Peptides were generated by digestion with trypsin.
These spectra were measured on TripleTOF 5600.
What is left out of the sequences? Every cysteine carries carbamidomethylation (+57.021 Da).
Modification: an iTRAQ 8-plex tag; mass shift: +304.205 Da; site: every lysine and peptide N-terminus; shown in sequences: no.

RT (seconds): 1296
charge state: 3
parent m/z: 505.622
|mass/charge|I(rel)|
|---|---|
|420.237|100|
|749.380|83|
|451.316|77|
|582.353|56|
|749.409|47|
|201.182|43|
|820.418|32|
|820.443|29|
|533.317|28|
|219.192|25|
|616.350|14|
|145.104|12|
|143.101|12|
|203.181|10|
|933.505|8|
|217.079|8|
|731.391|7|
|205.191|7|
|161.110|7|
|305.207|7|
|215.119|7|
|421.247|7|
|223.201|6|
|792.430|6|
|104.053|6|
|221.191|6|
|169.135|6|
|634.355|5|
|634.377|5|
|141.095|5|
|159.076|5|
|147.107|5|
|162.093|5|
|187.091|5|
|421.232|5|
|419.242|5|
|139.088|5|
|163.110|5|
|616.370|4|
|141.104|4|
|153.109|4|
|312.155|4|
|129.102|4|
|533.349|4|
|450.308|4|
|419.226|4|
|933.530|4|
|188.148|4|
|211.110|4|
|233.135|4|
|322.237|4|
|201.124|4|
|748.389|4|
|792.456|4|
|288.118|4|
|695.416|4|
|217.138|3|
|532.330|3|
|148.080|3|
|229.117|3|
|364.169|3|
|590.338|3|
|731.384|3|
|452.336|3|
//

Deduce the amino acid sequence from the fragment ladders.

Precursor neutral mass is 1513.844 Da (m/z 505.622, charge state 3+).

With a proton (1.007) as the starting point, the b ladder from the N-terminus reads:
b1 420.237: +419.230 = D with the terminal +304.21
b2 533.317: +113.080 = L/I
b3 634.377: +101.060 = T
b4 749.409: +115.032 = D
b5 820.443: +71.034 = A
b6 933.530: +113.087 = L/I
From the last b ion to the whole peptide (MH+, less water): 563.31 = an unassigned stretch

That gives DLTDAL[563.31 Da]; these steps do not settle the rest. Each L may be isoleucine.

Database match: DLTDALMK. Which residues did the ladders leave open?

- MK(itraq8): calculated 563.341, observed 563.31
Total: 1513.864 Da calculated, 1513.844 Da from the precursor.

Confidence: 0.99
Assigned peaks: b1 at 420.237; y1 at 451.316; y2 at 582.353; b4 at 749.409; b5 at 820.443; b2 at 533.317; internal-TD at 217.079; b4-H2O at 731.391; whole tag at 305.207; b1 isotope at 421.247; a5 at 792.430; imm(M) at 104.053; b3 at 634.377; b3-H2O at 616.370; b6 at 933.530; internal-TDA at 288.118; y3 at 695.416